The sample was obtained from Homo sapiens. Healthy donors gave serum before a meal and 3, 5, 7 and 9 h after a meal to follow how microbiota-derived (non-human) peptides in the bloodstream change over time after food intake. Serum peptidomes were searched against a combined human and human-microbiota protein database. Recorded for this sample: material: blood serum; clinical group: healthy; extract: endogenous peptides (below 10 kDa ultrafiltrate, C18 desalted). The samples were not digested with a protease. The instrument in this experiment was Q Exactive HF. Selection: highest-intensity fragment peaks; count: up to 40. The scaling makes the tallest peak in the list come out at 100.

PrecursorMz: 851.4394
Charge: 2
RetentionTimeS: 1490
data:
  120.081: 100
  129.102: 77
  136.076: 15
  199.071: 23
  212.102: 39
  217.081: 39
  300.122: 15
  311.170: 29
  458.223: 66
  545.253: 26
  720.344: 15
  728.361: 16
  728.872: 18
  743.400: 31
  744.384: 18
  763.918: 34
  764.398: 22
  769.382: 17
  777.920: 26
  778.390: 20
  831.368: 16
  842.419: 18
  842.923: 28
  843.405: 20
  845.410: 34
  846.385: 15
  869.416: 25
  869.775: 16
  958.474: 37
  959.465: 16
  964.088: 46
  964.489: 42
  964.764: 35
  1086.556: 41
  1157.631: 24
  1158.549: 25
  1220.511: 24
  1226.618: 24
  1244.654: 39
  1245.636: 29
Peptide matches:
1. TDTERLELKASPNVE: probable
PTMs: none
Elemental formula: C71H120N20O28
Precursor error: +3.6 ppm
Intensity explained: 41%
Bonds covered: 6 of 14
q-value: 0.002
Protein: Lipopolysaccharide-responsive and beige-like anchor protein (LRBA, P50851)
Residues: 1251-1265
Organism: Homo sapiens
Neutral mass: 1700.864 Da
Order not shown by the fragments: T1-D2, T3-E7, K9-A10, P12-V14
Ions assigned: y4 = 458.223, b11 = 1244.654, b2 = 217.081, b8 = 958.474, b7 = 845.410, y13++ = 743.400, internal PNV = 311.170, prec-NH3++ = 842.923, y5 = 545.253, b14++ = 777.920, b11-H2O = 1226.618, b10 = 1157.631, b2-H2O = 199.071, prec-H2O++ = 842.419, y7 = 744.384, b14-NH3++ = 769.382, b3-H2O = 300.122